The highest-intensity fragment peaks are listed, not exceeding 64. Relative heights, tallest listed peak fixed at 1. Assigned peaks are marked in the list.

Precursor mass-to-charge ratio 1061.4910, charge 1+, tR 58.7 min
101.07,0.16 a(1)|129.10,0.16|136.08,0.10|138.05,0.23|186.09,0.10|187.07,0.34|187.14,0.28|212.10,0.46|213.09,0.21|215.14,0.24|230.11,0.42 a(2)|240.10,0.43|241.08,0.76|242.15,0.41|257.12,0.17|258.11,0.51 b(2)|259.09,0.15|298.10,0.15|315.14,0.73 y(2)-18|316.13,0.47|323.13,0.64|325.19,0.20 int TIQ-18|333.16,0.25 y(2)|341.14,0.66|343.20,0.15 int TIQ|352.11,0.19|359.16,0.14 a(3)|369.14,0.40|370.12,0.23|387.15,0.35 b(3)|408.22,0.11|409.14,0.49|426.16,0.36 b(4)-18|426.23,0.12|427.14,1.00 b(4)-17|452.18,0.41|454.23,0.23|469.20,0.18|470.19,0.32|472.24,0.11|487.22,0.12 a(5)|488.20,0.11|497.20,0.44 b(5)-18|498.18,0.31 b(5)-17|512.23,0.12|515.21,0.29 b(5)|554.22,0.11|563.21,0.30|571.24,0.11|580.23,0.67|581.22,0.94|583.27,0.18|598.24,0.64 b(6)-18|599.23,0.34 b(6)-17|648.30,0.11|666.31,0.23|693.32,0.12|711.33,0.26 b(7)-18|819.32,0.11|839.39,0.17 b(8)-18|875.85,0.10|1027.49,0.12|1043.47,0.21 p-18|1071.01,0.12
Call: QEEGATIQW
Probability: 99%
Other possibilities: none
Calculated monoisotopic mass: 1060.4825 Da | Bond coverage: 4 of 8 | Protein: Probable ATP-dependent RNA helicase DDX52 (DDX52, Q9Y2R4) | Taxon: Homo sapiens | Measured neutral mass: 1060.484 Da | Residues whose order the peaks leave open: Q1-E2, G4-A5, T6-I7, Q8-W9

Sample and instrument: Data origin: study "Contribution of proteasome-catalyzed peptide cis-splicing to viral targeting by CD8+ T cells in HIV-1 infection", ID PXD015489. The sample analysed here came from Homo sapiens. Experimental condition: strain: C8166; material: T cell line cells; treatment: uninfected; extract: HLA class I-bound peptides (W6/32 immunoprecipitation). No protease digestion was performed before the peptides were measured. The mass spectrometer was Orbitrap Fusion Lumos.